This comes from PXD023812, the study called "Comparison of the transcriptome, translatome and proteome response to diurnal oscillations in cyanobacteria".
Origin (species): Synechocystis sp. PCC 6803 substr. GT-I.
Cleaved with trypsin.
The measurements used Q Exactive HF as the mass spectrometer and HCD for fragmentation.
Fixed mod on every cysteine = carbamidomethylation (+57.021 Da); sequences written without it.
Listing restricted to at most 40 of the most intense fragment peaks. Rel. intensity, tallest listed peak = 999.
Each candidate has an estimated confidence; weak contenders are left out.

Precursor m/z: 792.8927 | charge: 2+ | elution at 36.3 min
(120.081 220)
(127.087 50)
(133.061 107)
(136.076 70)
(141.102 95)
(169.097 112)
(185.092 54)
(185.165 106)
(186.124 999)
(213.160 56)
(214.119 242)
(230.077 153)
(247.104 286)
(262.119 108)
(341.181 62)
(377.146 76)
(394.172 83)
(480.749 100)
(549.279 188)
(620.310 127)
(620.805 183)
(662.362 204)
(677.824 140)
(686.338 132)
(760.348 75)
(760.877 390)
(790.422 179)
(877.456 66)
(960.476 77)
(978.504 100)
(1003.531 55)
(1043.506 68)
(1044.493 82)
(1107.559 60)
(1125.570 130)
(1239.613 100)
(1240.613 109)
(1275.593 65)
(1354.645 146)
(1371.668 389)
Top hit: NVPSGVAHIQSTFNN (strong)
PTMs: none | Matched intensity: 57% | Protein: Small ribosomal subunit protein uS11 (rpsK, P73298) | Residues: 16-30 | Species: Synechocystis sp. | Observed mass: 1583.771 Da | Peptide ends: one end was not made by the enzyme
Peaks accounted for: 120.081 imm F; 133.061 y1+; 185.092 internal PS; 186.124 a2+; 214.119 b2+; 230.077 y2-NH3+; 247.104 y2+; 262.119 internal FN; 341.181 internal VPSG; 377.146 y3-NH3+; 394.172 y3+; 549.279 internal PSGVAH; 677.824 y13-NH3++; 686.338 y13++; 1003.531 b10+; 1354.645 y13-NH3+; 1371.668 y13+